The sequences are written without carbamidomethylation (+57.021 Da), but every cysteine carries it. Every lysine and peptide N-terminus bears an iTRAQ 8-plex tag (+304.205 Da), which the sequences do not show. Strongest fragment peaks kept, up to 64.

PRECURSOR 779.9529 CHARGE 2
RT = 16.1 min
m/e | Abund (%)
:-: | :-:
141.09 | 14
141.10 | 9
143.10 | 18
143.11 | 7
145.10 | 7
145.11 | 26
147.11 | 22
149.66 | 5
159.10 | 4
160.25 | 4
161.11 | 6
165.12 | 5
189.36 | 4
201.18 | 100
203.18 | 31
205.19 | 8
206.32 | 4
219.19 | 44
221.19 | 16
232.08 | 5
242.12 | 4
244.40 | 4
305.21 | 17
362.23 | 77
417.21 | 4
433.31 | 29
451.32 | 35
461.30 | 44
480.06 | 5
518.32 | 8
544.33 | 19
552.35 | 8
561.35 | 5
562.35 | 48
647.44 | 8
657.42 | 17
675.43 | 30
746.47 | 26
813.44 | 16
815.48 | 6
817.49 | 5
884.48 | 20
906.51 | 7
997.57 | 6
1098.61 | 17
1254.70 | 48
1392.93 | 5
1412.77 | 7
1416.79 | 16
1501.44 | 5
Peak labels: 451.32 y1 +K | 813.44 y4 +CTT | 884.48 y5 +A | 997.57 y6 +I | 1098.61 y7 +T | 362.23 b1 +G | 461.30 b2 +V | 562.35 b3 +T | 675.43 b4 +I | 746.47 b5 +A | 906.51 b6 +C | 544.33 b3-H2O | 657.42 b4-H2O | 433.31 a2 | 647.44 a4 | 232.08 int(AC) | 305.21 tag ion
Likeliest peptide: GVTIACTTK
Posterior probability: 99%
PTMs: only the fixed ones | Monoisotopic mass: 1557.9010 Da | Mass error: -6.2 ppm | Share of listed intensity explained: 48% | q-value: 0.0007 | Neutral mass: 1557.891 Da

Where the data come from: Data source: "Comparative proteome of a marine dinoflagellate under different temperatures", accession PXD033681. The sample under study is from Prorocentrum donghaiense. Experimental condition: material: cells; medium: K medium in filtered seawater (30 psu); itraq mix: 19, 22, 25 and 28 °C, two biological replicates each. Proteolysis: trypsin. Fragmentation by HCD; spectra measured on Q Exactive.